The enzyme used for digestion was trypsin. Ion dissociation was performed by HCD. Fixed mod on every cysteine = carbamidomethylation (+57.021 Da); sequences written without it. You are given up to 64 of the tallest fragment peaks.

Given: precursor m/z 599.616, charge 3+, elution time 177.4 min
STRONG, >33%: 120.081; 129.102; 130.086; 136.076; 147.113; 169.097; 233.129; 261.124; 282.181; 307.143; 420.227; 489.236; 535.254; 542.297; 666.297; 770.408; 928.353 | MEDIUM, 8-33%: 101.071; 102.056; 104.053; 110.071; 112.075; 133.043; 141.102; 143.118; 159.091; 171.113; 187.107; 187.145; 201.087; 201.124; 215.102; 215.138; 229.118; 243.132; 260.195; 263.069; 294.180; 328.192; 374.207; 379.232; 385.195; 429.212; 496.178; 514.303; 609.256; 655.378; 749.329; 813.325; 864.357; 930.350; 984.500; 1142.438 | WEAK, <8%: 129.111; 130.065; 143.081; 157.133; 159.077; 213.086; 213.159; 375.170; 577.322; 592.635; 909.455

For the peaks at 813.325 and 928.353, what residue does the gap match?
Here the gap is 115.028, a match for aspartate (D) with its residue mass of 115.027.

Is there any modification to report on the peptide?
Modified: yes (oxidation on M10).

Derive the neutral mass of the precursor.
Subtract 1.00728 from the m/z and multiply the result by 3: 1795.826 Da.

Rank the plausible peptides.
PALPYLDVDM(+15.99)MDICK (confidence 0.90); or PALPYLDVDMM(+15.99)DICK (confidence 0.05)

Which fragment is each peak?
104.053 M immonium, 129.102 y1-H2O, 130.086 y1-NH3, 133.043 C(cam) immonium, 136.076 Y immonium, 141.102 a2, 147.113 y1, 169.097 b2, 187.107 internal-DV-CO, 201.124 internal-LD-CO, 215.102 internal-DV, 229.118 internal-LD, 233.129 internal-PY-CO, 261.124 internal-PY, 263.069 internal-DM(+15.99), 282.181 b3, 307.143 y2, 374.207 internal-LPY, 379.232 b4, 420.227 y3, 489.236 internal-PYLD, 514.303 a5, 535.254 y4, 542.297 b5, 655.378 b6, 666.297 y5, 749.329 y12-H2O^2+, 770.408 b7, 813.325 y6, 864.357 y7-CH4SO, 928.353 y7, 984.500 b9, 1142.438 y9

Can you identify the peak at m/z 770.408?
m/z 770.408, ion b7, the first 7 residues (PALPYLD), charge 1+.